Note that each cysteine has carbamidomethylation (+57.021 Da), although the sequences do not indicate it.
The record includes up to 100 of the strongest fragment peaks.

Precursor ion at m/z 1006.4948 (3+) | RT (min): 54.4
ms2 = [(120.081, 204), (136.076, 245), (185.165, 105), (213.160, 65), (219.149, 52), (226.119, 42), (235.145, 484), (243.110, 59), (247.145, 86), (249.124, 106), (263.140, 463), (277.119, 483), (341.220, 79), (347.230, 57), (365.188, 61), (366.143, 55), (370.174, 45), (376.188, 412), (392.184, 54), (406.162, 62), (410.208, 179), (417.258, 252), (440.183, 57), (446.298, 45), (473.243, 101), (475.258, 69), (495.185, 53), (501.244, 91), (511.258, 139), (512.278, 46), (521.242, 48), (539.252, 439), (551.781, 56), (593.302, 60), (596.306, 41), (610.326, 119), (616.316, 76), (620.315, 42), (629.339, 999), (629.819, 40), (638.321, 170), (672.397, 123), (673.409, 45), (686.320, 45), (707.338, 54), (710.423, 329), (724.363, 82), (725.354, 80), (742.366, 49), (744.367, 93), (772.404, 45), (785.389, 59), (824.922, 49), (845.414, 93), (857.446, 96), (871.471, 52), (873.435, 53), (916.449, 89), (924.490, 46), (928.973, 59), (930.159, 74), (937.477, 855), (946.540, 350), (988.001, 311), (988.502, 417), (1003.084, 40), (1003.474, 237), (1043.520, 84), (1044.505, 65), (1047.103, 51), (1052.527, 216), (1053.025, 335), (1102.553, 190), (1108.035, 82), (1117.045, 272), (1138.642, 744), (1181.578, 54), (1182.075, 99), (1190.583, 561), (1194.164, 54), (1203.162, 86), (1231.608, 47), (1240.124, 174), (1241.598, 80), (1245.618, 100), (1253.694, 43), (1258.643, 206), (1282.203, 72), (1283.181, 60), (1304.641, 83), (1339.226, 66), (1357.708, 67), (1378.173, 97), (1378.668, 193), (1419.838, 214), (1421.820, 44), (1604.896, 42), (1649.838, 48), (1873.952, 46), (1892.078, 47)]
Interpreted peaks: 629.339 -> y5; 937.477 -> y18^2+; 1190.583 -> y22^2+; 235.145 -> a2; 277.119 -> internal FE; 263.140 -> b2; 539.252 -> b4; 988.502 -> y19^2+ iso1; 376.188 -> internal VFE; 1053.025 -> y20^2+ iso1; 988.001 -> y19^2+; 1117.045 -> y21^2+; 417.258 -> y3; 136.076 -> Imm-Y; 1052.527 -> y20^2+; 1258.643 -> y12; 120.081 -> Imm-F; 1378.668 -> y25^2+ iso1; 1102.553 -> y10; 410.208 -> b3; 1240.124 -> y23^2+; 638.321 -> b5; 511.258 -> a4; 610.326 -> a5; 249.124 -> internal FE-CO; 1182.075 -> y22-NH3^2+; 1378.173 -> y25^2+; 744.367 -> y6; 845.414 -> y7; 916.449 -> y8; 247.145 -> internal VF; 1043.520 -> y20-H2O^2+; 1304.641 -> y24^2+; 1108.035 -> y21-H2O^2+; 616.316 -> internal PQGSFV; 475.258 -> internal VFEV; 1357.708 -> y13; 406.162 -> internal FEE; 785.389 -> b6; 551.781 -> y10^2+; 1181.578 -> y22-H2O^2+; 219.149 -> internal VF-CO; 824.922 -> y16^2+; 521.242 -> b4-H2O; 1231.608 -> y23-NH3^2+; 1873.952 -> y18; 370.174 -> internal PQGS; 620.315 -> b5-H2O; 226.119 -> internal PQ
Peptide: YVFEVFEETPQGSFVGVVSATDPDNRK
Chance of being right: 0.99
Modifications: none
Molecular formula: C136H201N33O45
Calculated mass: 3016.4454 Da
Intensity explained: 68%
Bond coverage: 17 of 26
Source protein: Cadherin-19 (CDH19, Q9H159)
Residues: 375-401
Observed mass: 3016.463 Da
Stretches of unproven order: Y1-V2, P10-Q11, G12-F14, G16-V17, V18-S19, P23-D24, N25-K27

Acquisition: The material is from Homo sapiens. Spectra were acquired by HCD fragmentation.